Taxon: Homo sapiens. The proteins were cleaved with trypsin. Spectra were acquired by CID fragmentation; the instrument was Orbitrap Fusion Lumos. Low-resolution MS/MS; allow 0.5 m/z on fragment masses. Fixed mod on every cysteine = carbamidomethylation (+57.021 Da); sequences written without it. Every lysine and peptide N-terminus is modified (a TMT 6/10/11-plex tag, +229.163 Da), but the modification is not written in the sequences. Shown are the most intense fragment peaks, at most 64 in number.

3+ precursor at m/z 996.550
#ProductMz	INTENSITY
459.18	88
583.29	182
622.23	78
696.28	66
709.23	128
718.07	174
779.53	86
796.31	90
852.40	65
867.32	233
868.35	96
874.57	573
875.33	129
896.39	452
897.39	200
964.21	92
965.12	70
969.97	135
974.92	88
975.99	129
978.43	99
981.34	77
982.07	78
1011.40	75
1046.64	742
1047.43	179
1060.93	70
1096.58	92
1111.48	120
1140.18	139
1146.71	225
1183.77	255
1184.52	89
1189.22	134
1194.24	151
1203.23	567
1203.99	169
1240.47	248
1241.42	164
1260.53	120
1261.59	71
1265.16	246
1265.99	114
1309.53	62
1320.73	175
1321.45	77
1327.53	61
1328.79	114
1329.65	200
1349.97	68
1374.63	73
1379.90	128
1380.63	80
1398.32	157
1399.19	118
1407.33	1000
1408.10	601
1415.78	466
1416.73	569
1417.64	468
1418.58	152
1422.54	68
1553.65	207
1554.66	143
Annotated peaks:
1407.33 → b24^2
1046.64 → b17^2
874.57 → y16^2
1203.23 → b20^2
896.39 → y8
1183.77 → y22^2
1240.47 → b9
1265.16 → y23^2
867.32 → b6
1146.71 → b19^2
1553.65 → b12
1329.65 → y24^2
897.39 → y8 M+1
583.29 → y5
718.07 → y13^2
1241.42 → b9 M+1
1398.32 → b24-H2O^2
1194.24 → b20-H2O^2
1554.66 → b12 M+1
1140.18 → y21^2
709.23 → b4
1111.48 → b8
868.35 → b6 M+1
1096.58 → y20^2
796.31 → b5
459.18 → b2
622.23 → b3
981.34 → b7-NH3
1011.40 → y9
1060.93 → y19^2
1349.97 → b23^2
1422.54 → b11-H2O
696.28 → y6
1309.53 → b10-H2O
1327.53 → b10
First choice: TQYSSAMLESLLPGIRDLSLPPVDR (0.90)
PTMs: only the fixed ones; Calculated monoisotopic mass: 2986.6000 Da; Residues whose order the peaks leave open: M7-L8, P13-R16, L18-S19, P21-V23